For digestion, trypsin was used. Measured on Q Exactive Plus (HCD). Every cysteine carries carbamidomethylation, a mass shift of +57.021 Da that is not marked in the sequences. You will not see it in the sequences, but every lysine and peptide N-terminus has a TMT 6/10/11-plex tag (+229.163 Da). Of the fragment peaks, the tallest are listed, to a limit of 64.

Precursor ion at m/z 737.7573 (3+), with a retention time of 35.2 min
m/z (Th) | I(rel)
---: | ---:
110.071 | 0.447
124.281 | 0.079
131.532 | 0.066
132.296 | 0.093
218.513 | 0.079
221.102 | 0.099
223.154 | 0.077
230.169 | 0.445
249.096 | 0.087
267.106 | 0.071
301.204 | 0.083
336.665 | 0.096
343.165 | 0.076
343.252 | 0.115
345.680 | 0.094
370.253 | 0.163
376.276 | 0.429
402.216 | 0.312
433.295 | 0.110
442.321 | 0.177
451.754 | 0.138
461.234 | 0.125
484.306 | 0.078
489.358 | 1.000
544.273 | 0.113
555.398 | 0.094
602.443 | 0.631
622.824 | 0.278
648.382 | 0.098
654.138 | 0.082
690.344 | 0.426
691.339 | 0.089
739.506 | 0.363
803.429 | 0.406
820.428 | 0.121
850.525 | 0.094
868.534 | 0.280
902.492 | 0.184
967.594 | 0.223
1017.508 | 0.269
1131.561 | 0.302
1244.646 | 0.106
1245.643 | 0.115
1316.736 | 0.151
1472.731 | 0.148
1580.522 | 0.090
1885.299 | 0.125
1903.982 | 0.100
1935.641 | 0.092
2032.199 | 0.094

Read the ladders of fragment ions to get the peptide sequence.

The neutral mass calculated from the precursor m/z 737.7573 and charge 3+ is 2210.250 Da.

We read the y series from the C-terminus, starting from water plus a proton (19.018):
y1 376.276: +357.258 = K(+229.16)
y2 489.358: +113.082 = L/I
y3 602.443: +113.085 = L/I
y4 739.506: +137.063 = H
y5 868.534: +129.028 = E
The whole peptide (MH+) lies 1342.72 above the last y ion, matching unidentified residues

b ions: N-terminus first, starting mass one proton (1.007):
b1 301.204: +300.197 = A with the terminal +229.16
b2 461.234: +160.030 = C(+57.02)
b4 690.344: +229.110 = perhaps Q + T (order unknown)
b5 803.429: +113.085 = L/I
b6 902.492: +99.063 = V
b7 1017.508: +115.016 = D
b8 1131.561: +114.053 = N
b9 1244.646: +113.085 = L/I

Given the precursor mass, the b ion at 1244.646 and the y ion at 868.534 break bonds that are 99.08 apart: V

These singly charged ions give only part of the sequence: AC(229.110 Da)LVDNLVEHLLK. Each L may be isoleucine.

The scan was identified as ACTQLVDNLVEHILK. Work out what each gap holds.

229.110: TQ, 229.106 by calculation
Total: 2210.250 Da calculated, 2210.250 Da from the precursor.

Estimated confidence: 99%
Assignments:
110.071: immonium H
230.169: tag ion
249.096: internal-EH-H2O
267.106: internal-EH
301.204: b1
370.253: y4++
376.276: y1
461.234: b2
484.306: y6++
489.358: y2
544.273: b3-H2O
602.443: y3
690.344: b4
739.506: y4
803.429: b5
850.525: y5-H2O
868.534: y5
902.492: b6
1017.508: b7
1131.561: b8
1244.646: b9
1245.643: b9 iso1